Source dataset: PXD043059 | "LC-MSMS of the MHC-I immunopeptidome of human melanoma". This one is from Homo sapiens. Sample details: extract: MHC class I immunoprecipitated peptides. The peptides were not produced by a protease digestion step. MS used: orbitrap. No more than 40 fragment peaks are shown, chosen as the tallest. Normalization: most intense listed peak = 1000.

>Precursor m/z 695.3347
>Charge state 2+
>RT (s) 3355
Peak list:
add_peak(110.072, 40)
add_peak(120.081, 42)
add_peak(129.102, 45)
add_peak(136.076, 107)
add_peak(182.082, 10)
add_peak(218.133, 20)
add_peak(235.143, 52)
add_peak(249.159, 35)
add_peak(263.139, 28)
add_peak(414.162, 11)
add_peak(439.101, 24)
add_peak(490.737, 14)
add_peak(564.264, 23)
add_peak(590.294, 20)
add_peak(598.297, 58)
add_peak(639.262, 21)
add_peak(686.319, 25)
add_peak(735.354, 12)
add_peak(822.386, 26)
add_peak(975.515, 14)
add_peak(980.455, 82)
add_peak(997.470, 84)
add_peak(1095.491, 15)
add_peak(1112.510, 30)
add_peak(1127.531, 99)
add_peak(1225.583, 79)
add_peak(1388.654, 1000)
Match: VYFGTSHPRYY
Conf.: very high, 99%
Chemical formula: C67H88N16O17 | Error: +2.5 ppm | Matched intensity: 31% | Bonds covered: 6 of 10
What each peak is: 110.072 (Imm-H), 120.081 (Imm-F), 136.076 (Imm-Y), 182.082 (y1), 235.143 (a2), 263.139 (b2), 490.737 (y8^2), 564.264 (y9^2), 598.297 (y4), 686.319 (parent-H2O^2), 735.354 (y5), 822.386 (y6), 980.455 (y8), 1127.531 (y9)